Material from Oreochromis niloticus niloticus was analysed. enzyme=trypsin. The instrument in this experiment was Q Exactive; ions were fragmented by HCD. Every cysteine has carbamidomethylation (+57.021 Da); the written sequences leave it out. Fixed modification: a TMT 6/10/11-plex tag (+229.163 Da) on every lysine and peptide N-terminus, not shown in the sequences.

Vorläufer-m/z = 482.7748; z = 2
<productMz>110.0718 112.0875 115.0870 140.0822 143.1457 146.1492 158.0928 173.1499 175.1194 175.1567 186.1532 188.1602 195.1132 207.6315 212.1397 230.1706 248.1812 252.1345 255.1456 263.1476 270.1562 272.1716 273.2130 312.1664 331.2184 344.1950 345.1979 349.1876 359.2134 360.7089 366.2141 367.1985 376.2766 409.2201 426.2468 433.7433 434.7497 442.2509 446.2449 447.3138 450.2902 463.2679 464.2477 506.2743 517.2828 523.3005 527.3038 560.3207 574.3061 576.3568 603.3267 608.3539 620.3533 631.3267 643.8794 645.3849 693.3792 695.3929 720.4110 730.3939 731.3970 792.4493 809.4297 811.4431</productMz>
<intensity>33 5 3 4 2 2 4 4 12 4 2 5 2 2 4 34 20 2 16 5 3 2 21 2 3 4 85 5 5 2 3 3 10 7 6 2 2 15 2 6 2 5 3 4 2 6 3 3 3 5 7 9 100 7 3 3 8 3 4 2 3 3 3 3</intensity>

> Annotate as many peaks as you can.
175.12 (y1); 272.17 (y2); 426.25 (y4); 523.30 (y5); 620.35 (y6); 345.20 (b1); 442.25 (b2); 693.38 (b5); 158.09 (y1-NH3); 255.15 (y2-NH3); 312.17 (y3-NH3); 409.22 (y4-NH3); 506.27 (y5-NH3); 603.33 (y6-NH3); 195.11 (internal-PP); 252.13 (internal-PPG); 349.19 (internal-PPPG); 112.09 (immonium R-NH3); 230.17 (whole tag)

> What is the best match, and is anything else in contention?
DPPPGPR
Reliability: 0.98
Runners-up: none found

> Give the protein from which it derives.
Ubiquitin carboxyl-terminal hydrolase (USP5, I3K5G9), residues 777 to 783.

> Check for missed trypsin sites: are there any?
No site was missed.